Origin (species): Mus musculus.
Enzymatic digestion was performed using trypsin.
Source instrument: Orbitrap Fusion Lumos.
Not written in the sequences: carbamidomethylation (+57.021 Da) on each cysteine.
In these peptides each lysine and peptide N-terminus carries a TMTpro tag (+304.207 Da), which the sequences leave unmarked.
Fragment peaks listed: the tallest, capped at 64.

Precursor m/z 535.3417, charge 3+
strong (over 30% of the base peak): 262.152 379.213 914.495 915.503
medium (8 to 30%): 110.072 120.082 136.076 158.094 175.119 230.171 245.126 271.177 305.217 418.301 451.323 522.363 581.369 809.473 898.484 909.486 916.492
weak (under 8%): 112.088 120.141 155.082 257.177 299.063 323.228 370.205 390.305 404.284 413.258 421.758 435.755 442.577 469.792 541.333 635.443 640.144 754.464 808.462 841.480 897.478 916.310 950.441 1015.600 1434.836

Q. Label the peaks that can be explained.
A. 451.323 is y1 | 522.363 is y2 | 635.443 is y3 | 404.284 is b1 | 271.177 is b2²⁺ | 379.213 is b4²⁺ | 435.755 is b5²⁺ | 370.205 is b4-H2O²⁺ | 110.072 is immonium H | 305.217 is tag ion

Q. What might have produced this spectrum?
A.
1) VHTDLVIAK (prob. 0.99)

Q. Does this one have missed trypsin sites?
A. None.

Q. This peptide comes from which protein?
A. AT-rich interactive domain-containing protein 4B (Arid4b, A2CG63), residues 765 to 773.

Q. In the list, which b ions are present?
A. b1, b2, b4 and b5.

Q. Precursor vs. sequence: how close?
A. The expected m/z is 535.3391, making the error +4.9 ppm.